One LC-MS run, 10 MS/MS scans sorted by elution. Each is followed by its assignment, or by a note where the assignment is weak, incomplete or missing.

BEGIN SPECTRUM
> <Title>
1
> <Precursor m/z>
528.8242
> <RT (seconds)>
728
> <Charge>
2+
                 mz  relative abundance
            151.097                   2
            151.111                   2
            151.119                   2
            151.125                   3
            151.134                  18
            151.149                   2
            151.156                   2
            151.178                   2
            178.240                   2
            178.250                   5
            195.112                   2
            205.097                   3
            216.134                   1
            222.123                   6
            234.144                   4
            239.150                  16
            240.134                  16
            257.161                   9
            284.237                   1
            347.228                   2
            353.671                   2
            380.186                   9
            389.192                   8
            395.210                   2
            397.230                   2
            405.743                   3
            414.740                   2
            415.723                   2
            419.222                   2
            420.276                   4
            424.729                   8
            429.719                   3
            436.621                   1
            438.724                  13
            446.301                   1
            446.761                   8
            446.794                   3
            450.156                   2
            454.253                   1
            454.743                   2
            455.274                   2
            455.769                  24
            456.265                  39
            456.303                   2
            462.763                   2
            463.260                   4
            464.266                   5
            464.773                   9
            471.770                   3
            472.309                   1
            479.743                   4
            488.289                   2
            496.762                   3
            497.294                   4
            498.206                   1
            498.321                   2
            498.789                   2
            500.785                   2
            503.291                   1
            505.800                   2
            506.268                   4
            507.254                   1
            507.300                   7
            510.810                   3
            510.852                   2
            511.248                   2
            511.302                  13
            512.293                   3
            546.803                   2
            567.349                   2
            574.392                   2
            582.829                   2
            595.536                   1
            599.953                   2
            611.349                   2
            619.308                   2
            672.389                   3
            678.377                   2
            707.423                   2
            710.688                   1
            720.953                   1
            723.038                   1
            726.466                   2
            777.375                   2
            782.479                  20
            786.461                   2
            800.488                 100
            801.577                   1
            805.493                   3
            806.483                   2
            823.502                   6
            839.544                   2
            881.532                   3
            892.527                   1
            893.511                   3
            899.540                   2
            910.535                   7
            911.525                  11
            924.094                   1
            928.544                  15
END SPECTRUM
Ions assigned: 216.134: y2-H2O | 234.144: y2 | 239.150: b2-H2O | 240.134: b2-NH3 | 257.161: b2 | 347.228: y3 | 446.301: y4 | 446.761: b8-H2O++ | 455.769: b8++ | 456.265: y8-NH3++ | 464.773: y8++ | 567.349: PEKVI internal | 574.392: y5 | 611.349: b5 | 782.479: y7-H2O | 800.488: y7 | 805.493: b7-H2O | 806.483: b7-NH3 | 823.502: b7 | 892.527: b8-H2O | 893.511: b8-NH3 | 910.535: b8 | 911.525: y8-NH3 | 928.544: y8
Possible peptides:
#1 KQPEKVISK (99%)
Elemental formula: C47H85N13O14; Cleavages seen: 7 of 8; Source protein: Protein PRRC2C (PRRC2C, Q9Y520); Location: 1136-1144; Order taken from the database: P3-E4

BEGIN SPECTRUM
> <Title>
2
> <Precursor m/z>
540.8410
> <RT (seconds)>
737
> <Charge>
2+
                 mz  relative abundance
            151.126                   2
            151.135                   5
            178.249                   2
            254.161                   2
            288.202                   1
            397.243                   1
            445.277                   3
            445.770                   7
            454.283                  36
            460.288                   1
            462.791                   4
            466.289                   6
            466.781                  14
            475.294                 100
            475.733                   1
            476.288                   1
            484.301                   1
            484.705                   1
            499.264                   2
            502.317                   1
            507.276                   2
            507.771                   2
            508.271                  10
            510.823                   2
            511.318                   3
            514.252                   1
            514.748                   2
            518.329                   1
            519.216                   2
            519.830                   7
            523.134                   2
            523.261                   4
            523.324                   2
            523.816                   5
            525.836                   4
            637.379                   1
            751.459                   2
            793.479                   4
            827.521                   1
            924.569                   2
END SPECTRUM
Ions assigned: 254.161: b2 | 288.202: y2 | 397.243: b7++ | 462.791: y8++ | 466.289: b8-H2O++ | 466.781: b8-NH3++ | 475.294: b8++ | 637.379: b6 | 793.479: b7 | 827.521: y7 | 924.569: y8
Possible peptides:
#1 RPSPAKRRL (98%)
Elemental formula: C46H85N19O11; Cleavages seen: 5 of 8; Source protein: Telomeric repeat-binding factor 2-interacting protein 1 (TERF2IP, Q9NYB0); Location: 34-42; Order taken from the database: S3-K6

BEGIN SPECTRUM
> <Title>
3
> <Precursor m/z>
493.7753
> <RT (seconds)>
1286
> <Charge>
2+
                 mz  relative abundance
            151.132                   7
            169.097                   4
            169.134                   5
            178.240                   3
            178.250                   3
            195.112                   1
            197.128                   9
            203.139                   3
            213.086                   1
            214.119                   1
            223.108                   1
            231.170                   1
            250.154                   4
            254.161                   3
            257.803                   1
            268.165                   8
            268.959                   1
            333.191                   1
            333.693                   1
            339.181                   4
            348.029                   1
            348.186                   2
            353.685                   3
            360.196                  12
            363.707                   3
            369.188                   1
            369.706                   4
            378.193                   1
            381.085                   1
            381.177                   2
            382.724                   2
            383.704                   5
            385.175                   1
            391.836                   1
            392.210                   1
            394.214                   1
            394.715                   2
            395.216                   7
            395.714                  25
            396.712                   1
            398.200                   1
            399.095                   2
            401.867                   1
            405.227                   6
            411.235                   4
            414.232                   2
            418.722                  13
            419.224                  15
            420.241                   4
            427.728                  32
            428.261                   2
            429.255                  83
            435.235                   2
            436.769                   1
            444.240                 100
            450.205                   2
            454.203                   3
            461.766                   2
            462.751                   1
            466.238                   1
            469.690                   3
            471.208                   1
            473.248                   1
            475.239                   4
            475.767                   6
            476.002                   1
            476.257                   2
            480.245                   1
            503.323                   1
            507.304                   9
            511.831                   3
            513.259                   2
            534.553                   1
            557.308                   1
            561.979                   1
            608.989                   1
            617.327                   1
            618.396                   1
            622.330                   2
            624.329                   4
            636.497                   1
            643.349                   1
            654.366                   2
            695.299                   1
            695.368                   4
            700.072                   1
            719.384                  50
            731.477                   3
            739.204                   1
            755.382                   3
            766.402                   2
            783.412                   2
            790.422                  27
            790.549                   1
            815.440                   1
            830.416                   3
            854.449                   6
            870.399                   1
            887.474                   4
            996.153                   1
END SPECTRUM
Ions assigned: 169.097: PA internal | 169.134: a2 | 197.128: b2 | 213.086: PD internal | 223.108: y2 | 250.154: b3-H2O | 268.165: b3 | 333.191: y3-H2O | 360.196: y6++ | 369.188: PDR internal | 381.177: PAPD internal | 382.724: b7++ | 395.714: y7++ | 411.235: b8++ | 435.235: y8-H2O++ | 444.240: y8++ | 480.245: b5 | 507.304: y4 | 622.330: y5 | 719.384: y6 | 790.422: y7 | 887.474: y8
Possible peptides:
#1 VPAPDRKGF (99%)
Elemental formula: C45H71N13O12; Cleavages seen: 7 of 8; Source protein: Protein-arginine deiminase type-4 (PADI4, Q9UM07); Location: 479-487; Order taken from the database: R6-K7
Further peaks fit a co-eluting peptide: AVRQAGAEAL (2+, m/z 493.28): 203.139: y2 | 654.366: b7 | 783.412: b8 | 815.440: y8 | 854.449: b9

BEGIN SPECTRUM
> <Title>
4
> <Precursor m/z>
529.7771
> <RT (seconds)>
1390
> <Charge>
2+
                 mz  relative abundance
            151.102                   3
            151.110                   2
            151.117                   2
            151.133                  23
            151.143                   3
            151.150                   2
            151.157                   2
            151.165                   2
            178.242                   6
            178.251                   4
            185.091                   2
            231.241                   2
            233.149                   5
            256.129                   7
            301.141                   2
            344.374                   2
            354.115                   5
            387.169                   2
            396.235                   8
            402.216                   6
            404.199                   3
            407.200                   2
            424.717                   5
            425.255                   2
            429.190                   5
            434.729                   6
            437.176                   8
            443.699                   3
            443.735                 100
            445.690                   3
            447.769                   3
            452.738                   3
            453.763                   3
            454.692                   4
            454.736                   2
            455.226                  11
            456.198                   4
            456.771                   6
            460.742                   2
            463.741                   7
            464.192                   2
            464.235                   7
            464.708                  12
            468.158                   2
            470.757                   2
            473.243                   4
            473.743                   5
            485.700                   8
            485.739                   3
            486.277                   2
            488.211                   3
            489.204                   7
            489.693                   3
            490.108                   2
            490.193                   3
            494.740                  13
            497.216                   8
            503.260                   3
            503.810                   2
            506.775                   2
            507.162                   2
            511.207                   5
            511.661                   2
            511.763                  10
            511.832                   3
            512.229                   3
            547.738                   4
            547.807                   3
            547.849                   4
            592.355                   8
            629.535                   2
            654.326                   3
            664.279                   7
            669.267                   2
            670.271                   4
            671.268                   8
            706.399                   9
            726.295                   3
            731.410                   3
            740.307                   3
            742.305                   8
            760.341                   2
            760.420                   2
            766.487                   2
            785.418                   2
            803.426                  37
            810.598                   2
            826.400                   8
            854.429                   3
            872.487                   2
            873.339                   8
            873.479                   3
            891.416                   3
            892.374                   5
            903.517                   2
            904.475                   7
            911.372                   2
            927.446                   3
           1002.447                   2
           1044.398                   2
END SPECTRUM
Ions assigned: 233.149: y2 | 256.129: b3 | 402.216: y7++ | 443.735: y8-H2O++ | 452.738: y8++ | 455.226: b9-H2O++ | 464.235: b9++ | 785.418: y7-H2O | 803.426: y7 | 826.400: b8 | 904.475: y8 | 927.446: b9
Possible peptides:
#1 GPTPSRTETL (90%)
Elemental formula: C44H75N13O17; Cleavages seen: 4 of 9; Source protein: Treacle protein (TCOF1, Q13428); Location: 1173-1182; Order taken from the database: G1-P2, P4-E8

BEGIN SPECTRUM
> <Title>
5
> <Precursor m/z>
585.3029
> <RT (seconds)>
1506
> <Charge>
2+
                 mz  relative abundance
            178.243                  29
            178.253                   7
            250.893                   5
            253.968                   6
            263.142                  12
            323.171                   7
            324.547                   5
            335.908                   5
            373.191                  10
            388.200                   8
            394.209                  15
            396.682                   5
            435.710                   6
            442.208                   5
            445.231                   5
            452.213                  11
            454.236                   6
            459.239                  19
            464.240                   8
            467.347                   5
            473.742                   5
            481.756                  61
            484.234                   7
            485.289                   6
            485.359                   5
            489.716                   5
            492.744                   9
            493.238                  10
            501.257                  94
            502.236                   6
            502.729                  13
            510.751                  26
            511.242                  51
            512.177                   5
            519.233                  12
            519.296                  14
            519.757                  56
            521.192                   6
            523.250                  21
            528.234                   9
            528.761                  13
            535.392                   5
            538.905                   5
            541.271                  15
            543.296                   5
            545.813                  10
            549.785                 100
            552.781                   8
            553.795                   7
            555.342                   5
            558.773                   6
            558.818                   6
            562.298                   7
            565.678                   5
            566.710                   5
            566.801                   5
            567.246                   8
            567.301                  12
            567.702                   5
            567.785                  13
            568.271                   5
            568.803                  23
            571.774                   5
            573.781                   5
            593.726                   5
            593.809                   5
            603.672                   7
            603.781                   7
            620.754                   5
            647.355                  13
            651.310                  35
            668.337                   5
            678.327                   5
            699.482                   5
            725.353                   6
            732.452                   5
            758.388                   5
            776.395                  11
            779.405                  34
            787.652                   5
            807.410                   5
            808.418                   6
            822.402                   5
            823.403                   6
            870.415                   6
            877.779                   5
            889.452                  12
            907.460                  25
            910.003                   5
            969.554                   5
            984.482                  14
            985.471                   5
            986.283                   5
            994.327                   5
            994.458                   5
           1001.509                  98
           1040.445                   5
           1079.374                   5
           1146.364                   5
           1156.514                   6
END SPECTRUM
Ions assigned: 263.142: y2 | 323.171: PPQ internal | 373.191: y3-H2O | 388.200: KQM internal | 394.209: b4 | 445.231: b8-H2O++ | 452.213: PPQE internal | 454.236: b8++ | 492.744: y8-NH3++ | 501.257: y8++ | 510.751: b9-H2O++ | 511.242: b9-NH3++ | 519.296: y4 | 519.757: b9++ | 523.250: b5 | 541.271: y9-NH3++ | 549.785: y9++ | 647.355: y5 | 651.310: b6 | 758.388: y6-H2O | 776.395: y6 | 779.405: b7 | 889.452: b8-H2O | 907.460: b8 | 984.482: y8-NH3 | 1001.509: y8
Possible peptides:
#1 APPQEQKQML (99%)
Elemental formula: C50H84N14O16S; Cleavages seen: 8 of 9; Order taken from the database: P3-Q4

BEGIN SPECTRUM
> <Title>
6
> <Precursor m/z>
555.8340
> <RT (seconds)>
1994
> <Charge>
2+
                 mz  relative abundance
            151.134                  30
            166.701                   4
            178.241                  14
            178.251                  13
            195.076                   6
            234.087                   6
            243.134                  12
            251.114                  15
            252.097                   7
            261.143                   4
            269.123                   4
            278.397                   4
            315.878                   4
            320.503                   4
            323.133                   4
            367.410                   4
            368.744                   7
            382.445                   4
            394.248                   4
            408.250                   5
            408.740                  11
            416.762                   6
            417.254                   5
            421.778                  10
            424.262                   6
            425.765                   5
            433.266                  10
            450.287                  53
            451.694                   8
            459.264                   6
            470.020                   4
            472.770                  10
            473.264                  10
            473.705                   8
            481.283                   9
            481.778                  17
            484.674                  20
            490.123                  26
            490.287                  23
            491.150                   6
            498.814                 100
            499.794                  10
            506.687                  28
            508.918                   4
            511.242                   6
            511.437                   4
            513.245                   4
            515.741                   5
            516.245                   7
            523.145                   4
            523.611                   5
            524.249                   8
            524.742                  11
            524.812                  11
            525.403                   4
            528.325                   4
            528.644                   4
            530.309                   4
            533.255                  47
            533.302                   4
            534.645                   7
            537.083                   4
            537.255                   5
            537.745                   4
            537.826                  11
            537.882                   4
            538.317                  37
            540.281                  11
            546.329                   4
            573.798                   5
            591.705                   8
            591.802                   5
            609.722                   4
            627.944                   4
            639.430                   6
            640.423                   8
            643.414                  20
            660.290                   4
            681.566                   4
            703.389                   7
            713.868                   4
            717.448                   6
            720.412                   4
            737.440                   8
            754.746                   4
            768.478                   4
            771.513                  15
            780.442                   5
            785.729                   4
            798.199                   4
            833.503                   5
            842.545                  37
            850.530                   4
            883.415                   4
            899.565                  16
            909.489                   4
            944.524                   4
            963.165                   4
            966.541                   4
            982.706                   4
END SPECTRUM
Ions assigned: 195.076: b2-NH3 | 243.134: y2-H2O | 251.114: b3-H2O | 252.097: b3-NH3 | 261.143: y2 | 269.123: b3 | 323.133: b4-NH3 | 416.762: b8-H2O++ | 417.254: b8-NH3++ | 421.778: y7++ | 425.765: b8++ | 450.287: y8++ | 481.283: b9-H2O++ | 481.778: b9-NH3++ | 490.287: b9++ | 498.814: y9++ | 643.414: y5 | 720.412: b7-NH3 | 737.440: b7 | 771.513: y6 | 833.503: b8-NH3 | 842.545: y7 | 850.530: b8 | 899.565: y8
Possible peptides:
#1 NPGAKRILEL (99%)
Elemental formula: C49H87N15O14; Cleavages seen: 8 of 9; Source protein: X-ray repair cross-complementing protein 6 (XRCC6, P12956); Location: 110-119; Order taken from the database: R6-I7

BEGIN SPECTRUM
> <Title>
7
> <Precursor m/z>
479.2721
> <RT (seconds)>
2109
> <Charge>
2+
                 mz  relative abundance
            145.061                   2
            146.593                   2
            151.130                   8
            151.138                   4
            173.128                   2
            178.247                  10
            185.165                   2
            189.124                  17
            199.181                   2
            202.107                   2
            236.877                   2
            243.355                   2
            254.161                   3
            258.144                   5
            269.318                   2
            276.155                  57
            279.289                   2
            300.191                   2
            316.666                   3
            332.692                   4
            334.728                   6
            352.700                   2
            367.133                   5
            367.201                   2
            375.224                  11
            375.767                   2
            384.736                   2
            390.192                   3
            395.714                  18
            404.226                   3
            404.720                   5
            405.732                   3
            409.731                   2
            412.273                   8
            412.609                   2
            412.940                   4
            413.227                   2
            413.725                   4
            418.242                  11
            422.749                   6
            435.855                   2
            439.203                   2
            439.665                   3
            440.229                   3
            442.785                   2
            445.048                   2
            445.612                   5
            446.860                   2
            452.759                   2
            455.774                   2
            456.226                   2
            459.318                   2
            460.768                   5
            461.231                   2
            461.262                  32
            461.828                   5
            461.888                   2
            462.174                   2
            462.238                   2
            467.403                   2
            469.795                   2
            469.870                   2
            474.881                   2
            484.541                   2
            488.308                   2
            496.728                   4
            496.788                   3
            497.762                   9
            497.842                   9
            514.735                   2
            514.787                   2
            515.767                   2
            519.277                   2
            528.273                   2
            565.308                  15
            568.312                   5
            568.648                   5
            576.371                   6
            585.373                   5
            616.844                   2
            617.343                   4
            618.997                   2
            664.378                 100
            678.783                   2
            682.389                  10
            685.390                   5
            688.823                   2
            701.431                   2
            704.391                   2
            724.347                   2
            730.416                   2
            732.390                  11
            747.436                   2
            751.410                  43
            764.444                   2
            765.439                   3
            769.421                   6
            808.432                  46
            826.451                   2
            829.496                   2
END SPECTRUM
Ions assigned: none made
Possible peptides: not identified

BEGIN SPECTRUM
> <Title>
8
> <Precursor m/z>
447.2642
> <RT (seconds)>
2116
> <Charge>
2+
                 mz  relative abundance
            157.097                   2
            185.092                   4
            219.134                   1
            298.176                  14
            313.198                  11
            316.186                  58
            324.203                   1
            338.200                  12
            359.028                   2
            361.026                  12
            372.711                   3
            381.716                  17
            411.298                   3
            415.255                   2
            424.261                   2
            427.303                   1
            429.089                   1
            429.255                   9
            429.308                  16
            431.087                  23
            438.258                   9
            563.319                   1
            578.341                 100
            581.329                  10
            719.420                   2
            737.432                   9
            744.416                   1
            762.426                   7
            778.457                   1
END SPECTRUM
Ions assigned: 157.097: b2 | 185.092: PS internal | 219.134: y2 | 298.176: y3-H2O | 313.198: b3 | 316.186: y3 | 338.200: b7++ | 372.711: b8-H2O++ | 381.716: b8++ | 438.258: p-H2O++ | 563.319: y6-H2O | 578.341: b6 | 581.329: y6 | 719.420: y7-H2O | 737.432: y7 | 744.416: b8-H2O | 762.426: b8
Possible peptides:
#1 GVRPPAPSL (99%)
Elemental formula: C40H68N12O11; Cleavages seen: 5 of 8; Source protein: Sortilin-related receptor (SORL1, Q92673); Location: 1840-1848; Order taken from the database: G1-V2, P4-A6

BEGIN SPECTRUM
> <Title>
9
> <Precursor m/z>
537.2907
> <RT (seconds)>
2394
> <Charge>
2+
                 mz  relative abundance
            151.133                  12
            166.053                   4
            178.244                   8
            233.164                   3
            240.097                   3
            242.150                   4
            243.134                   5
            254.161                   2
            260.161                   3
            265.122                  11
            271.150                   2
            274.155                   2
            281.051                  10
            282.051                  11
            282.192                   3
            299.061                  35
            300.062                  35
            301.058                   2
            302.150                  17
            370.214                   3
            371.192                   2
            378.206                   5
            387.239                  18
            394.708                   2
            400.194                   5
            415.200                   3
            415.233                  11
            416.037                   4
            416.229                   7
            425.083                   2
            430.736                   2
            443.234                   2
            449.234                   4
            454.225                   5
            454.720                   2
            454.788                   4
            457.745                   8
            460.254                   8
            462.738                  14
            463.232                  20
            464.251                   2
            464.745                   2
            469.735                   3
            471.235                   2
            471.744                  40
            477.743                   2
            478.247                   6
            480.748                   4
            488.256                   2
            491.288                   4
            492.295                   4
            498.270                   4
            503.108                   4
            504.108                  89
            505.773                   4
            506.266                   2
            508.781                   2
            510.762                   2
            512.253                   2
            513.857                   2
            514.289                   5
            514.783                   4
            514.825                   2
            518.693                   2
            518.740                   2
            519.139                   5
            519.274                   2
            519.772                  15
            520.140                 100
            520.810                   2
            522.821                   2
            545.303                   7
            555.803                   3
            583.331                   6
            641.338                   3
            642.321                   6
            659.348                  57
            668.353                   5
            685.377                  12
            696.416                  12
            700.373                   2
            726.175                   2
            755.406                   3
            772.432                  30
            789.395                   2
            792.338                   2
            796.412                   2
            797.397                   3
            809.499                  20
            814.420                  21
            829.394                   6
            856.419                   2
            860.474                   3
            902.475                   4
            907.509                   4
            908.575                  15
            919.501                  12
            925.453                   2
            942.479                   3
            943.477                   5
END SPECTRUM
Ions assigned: 242.150: y2-H2O | 243.134: y2-NH3 | 260.161: y2 | 274.155: a3 | 302.150: b3 | 371.192: y3-H2O | 378.206: y6-NH3++ | 387.239: a4 | 400.194: NRE internal | 415.233: b4 | 460.254: y7++ | 462.738: b8-H2O++ | 463.232: b8-NH3++ | 471.744: b8++ | 508.781: y8++ | 512.253: b5-NH3 | 545.303: y4 | 641.338: y5-H2O | 642.321: y5-NH3 | 659.348: y5 | 668.353: b6-NH3 | 685.377: b6 | 755.406: y6-NH3 | 772.432: y6 | 796.412: b7-H2O | 797.397: b7-NH3 | 814.420: b7 | 902.475: y7-NH3 | 919.501: y7 | 925.453: b8-NH3 | 942.479: b8
Possible peptides:
#1 GPFINREQL (99%)
Elemental formula: C48H76N14O14; Cleavages seen: 8 of 8; Source protein: S1 RNA-binding domain-containing protein 1 (SRBD1, Q8N5C6); Location: 740-748; Order taken from the database: none

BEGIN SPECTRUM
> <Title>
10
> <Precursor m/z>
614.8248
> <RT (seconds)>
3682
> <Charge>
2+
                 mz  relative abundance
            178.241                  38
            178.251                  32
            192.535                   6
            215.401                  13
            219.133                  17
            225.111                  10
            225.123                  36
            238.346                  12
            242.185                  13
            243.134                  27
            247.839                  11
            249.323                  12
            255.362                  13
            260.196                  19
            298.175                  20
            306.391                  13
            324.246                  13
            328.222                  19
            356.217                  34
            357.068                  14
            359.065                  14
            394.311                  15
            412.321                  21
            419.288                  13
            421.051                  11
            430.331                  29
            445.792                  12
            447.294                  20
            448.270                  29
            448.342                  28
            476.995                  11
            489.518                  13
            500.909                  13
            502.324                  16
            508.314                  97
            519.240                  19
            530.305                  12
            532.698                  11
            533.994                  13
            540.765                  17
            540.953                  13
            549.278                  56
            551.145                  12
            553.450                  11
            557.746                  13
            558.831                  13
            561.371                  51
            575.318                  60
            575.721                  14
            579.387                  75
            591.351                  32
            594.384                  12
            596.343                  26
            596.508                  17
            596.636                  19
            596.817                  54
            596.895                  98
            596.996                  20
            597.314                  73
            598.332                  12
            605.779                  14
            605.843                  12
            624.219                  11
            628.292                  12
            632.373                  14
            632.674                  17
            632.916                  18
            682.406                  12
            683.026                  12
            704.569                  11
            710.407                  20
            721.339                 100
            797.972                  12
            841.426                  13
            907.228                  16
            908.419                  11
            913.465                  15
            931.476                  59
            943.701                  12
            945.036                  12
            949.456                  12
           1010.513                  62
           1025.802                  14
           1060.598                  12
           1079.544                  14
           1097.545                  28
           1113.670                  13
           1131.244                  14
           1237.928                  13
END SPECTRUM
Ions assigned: 219.133: y2 | 298.175: b3 | 508.314: b5 | 519.240: y5 | 591.351: b6-H2O | 710.407: b7 | 721.339: y7 | 913.465: y9-H2O | 931.476: y9 | 1010.513: b10 | 1079.544: b11-H2O | 1097.545: b11
Possible peptides:
#1 SPLPLTTGNESL (90%)
Elemental formula: C53H89N13O20; Cleavages seen: 5 of 11; Source protein: Rho family-interacting cell polarization regulator 2 (RIPOR2, Q9Y4F9); Location: 730-741; Order taken from the database: S1-L3, P4-L5, G8-E10

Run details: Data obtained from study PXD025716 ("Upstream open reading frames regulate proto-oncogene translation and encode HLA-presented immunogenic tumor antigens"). The sample was prepared from Homo sapiens. Recorded for this sample: material: CD34-enriched hematopoietic progenitor cells from mobilized blood; clinical group: benign (no hematological malignancy); extract: HLA class I peptides (W6/32 immunoaffinity); method: nano-LC-MS/MS, Orbitrap Fusion Lumos, CID, positive. There was no protease digestion in this experiment. Note that fragmentation was by CID.